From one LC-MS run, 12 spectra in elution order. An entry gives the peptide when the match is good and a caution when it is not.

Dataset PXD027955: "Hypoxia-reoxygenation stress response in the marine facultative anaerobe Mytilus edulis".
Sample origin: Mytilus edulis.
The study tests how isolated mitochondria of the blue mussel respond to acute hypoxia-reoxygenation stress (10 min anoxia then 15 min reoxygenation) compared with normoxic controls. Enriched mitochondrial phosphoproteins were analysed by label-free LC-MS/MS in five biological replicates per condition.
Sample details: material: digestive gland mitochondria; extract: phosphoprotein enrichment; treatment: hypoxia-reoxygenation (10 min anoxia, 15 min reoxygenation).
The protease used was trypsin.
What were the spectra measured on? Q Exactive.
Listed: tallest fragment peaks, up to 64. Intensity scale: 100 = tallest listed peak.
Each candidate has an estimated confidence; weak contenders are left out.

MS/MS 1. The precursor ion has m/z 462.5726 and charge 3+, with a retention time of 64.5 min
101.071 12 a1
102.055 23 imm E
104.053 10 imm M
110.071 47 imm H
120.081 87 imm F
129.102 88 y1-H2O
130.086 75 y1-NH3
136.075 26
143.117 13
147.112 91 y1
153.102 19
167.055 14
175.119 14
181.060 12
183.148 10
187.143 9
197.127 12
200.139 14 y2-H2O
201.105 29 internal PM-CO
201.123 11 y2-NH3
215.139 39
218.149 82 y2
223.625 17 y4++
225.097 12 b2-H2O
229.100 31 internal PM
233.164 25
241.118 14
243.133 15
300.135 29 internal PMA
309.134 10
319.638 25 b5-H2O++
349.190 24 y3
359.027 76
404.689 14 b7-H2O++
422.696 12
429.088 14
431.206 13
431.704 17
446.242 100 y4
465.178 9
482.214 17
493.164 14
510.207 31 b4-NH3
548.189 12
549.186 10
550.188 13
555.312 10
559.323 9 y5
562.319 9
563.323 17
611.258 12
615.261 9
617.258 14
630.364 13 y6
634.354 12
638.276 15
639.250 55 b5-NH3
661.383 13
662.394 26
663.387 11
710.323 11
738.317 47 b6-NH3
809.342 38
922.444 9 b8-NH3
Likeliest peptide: QNFHEVALPMAK picked at isotope +1
Probability correct: 95%
Mods: none

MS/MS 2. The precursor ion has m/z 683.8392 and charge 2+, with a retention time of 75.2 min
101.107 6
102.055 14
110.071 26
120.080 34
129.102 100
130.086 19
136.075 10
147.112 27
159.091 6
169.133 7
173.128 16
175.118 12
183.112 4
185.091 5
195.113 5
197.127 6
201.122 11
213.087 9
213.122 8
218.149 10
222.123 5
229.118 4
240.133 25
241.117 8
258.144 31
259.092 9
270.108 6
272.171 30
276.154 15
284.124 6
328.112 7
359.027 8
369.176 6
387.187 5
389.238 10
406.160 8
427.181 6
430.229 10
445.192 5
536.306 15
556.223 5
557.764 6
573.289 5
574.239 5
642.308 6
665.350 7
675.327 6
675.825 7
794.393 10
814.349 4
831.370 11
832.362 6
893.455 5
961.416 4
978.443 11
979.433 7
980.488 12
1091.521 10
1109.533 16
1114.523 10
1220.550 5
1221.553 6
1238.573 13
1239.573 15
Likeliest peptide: none found

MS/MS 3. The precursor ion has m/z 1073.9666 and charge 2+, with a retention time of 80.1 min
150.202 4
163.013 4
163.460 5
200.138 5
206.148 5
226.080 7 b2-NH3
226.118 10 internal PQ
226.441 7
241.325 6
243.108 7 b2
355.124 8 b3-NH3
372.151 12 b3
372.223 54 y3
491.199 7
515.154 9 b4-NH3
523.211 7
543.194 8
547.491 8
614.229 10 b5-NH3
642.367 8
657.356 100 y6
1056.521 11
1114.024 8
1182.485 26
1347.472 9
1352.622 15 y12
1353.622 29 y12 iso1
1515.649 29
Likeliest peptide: QNEC[Carbamidomethyl]VYGLC[Carbamidomethyl]YSDPSTPQK picked at isotope +1
Probability correct: 90%
Mods: carbamidomethylation on C4 and carbamidomethylation on C9

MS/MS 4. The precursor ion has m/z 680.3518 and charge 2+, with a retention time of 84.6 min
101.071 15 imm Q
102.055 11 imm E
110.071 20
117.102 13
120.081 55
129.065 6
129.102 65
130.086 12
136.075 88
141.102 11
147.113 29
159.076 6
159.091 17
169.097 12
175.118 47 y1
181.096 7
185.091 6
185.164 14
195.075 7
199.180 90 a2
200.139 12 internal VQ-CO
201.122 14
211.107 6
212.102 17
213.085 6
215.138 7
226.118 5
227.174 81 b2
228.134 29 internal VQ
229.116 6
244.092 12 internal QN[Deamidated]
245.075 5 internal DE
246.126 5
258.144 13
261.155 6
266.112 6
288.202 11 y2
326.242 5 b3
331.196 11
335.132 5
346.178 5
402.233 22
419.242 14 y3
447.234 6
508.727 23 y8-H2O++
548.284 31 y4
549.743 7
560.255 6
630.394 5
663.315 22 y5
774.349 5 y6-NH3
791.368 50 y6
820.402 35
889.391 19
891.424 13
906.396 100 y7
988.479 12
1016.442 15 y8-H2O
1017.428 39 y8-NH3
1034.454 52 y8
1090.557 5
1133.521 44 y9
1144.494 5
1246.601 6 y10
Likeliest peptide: LLVQN[Deamidated]QDEMLR
Probability correct: 99%
Mods: deamidation on N5 | Mass error: +1.9 ppm

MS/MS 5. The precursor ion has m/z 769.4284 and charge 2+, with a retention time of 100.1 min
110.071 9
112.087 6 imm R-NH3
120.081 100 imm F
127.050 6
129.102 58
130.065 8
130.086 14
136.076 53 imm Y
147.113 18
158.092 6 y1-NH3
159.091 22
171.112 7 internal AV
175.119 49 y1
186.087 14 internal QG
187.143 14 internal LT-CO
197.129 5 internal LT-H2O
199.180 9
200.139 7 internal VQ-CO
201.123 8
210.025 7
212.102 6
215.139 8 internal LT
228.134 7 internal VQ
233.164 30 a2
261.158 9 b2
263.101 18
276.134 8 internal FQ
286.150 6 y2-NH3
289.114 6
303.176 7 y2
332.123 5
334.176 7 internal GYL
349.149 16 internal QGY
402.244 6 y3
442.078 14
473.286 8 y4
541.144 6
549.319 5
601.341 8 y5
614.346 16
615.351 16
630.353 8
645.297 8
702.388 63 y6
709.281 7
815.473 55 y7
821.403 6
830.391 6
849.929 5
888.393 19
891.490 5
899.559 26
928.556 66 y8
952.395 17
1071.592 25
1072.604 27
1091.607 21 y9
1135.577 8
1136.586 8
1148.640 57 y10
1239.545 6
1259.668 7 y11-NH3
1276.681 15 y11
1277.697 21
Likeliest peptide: LFQGYLLTQAVQR picked at isotope +1
Probability correct: 95%
Mods: none

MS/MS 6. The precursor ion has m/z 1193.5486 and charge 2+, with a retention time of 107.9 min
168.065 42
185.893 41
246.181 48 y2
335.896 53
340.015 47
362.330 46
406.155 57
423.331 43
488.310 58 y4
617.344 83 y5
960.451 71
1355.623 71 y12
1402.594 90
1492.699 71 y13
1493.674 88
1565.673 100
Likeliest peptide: TSWGSTC[Carbamidomethyl]LHDAANYGFEEIVK picked at isotope +1
Probability correct: 90%
Mods: carbamidomethylation on C7

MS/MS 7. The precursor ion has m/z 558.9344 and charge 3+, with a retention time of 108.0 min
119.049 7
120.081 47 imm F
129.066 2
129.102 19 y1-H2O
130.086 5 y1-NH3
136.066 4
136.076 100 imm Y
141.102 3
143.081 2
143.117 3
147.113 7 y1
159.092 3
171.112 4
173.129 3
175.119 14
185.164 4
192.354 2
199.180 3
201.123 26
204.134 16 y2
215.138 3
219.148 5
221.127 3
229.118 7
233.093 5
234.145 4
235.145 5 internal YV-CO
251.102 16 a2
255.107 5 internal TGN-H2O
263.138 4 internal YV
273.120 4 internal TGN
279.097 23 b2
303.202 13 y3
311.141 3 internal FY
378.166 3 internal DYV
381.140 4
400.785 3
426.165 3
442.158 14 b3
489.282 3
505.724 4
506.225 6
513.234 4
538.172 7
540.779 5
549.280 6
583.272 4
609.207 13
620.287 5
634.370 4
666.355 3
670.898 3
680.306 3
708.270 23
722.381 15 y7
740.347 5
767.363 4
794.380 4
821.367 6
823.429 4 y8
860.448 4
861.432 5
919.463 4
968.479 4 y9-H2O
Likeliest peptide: YDYVFYTGNTFVGK picked at isotope +1
Probability correct: 99%
Mods: none

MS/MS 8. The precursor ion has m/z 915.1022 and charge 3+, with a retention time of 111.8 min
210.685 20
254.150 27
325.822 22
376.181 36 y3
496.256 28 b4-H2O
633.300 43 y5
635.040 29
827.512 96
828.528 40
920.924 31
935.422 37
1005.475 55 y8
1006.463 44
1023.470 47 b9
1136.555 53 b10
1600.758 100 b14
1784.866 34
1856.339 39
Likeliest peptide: REDLTYTGSLVSYDHMIQWANDK picked at isotope +1
Probability correct: 90%
Mods: none

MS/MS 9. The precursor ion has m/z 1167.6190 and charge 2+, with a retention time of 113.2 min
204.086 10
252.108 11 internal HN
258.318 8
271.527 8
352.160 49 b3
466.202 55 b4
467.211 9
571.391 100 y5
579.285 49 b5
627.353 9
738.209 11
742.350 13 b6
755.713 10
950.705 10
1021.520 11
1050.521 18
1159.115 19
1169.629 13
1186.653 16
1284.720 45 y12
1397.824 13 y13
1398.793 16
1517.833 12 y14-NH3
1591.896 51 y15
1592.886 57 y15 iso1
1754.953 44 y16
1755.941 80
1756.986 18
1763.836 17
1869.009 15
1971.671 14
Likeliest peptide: DVHNIYGHLVQQATADGLILR picked at isotope +1
Probability correct: 35%
Runners-up: DVHNIYGHLVQQ[Deamidated]ATADGLILR, 30%; DVHNIYGHLVQ[Deamidated]QATADGLILR, 20%

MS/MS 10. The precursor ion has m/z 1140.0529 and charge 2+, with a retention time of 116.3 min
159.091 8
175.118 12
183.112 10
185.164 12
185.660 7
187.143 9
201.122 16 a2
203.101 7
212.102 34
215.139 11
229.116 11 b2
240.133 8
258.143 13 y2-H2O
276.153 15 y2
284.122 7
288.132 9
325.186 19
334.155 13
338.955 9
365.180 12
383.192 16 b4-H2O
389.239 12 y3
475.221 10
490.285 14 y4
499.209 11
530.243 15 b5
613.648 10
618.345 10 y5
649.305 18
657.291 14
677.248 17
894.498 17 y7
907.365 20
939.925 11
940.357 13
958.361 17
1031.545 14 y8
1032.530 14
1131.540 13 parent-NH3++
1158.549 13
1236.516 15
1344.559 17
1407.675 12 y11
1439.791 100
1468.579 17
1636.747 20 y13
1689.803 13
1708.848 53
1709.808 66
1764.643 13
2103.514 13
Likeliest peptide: EVATEINN[Deamidated]NFDHYIQTLEK
Probability correct: 40%
Runners-up: EVATEINNNFDHYIQTLEK picked at isotope +1, 40%; EVATEIN[Deamidated]NNFDHYIQTLEK, 10%
The 1 Da shift has two readings: isotope or deamidation.

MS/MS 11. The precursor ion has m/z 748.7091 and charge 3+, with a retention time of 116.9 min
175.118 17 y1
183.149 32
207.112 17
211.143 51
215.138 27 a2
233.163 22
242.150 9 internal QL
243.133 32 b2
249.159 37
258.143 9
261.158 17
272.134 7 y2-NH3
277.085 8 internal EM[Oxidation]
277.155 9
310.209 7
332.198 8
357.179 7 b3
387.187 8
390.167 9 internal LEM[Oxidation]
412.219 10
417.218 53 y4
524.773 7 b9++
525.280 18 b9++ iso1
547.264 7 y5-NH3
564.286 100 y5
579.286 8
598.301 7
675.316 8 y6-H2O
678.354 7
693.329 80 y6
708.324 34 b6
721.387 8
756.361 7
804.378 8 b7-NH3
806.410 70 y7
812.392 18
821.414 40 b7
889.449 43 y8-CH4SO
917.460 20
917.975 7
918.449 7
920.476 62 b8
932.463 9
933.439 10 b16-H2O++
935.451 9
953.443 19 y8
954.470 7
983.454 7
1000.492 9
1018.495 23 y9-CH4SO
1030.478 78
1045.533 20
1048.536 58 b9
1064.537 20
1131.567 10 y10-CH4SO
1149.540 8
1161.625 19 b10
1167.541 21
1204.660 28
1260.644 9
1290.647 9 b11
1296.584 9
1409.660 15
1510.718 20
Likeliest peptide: IENVDHLVQLEM[Oxidation]LEFGANR picked at isotope +1
Probability correct: 99%
Mods: oxidation on M12

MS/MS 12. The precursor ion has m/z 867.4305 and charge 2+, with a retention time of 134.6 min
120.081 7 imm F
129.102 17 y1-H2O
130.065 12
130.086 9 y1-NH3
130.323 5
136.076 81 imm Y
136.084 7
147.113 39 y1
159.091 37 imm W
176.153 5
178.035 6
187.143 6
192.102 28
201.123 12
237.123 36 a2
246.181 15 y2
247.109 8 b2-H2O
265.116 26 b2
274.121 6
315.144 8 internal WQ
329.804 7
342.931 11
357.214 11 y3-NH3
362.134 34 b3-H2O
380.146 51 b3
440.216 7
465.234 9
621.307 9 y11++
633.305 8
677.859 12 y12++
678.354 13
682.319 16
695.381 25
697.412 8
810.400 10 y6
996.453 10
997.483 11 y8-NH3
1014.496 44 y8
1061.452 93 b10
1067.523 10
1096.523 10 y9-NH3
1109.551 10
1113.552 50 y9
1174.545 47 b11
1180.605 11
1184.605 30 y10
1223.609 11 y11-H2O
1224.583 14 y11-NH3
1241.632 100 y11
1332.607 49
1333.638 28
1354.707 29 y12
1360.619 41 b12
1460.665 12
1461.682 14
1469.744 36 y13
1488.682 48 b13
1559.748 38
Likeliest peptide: YTDIGAVGFDLWQVK + a sodium ion in place of a proton (+21.982 Da) (site open)
Probability correct: 90%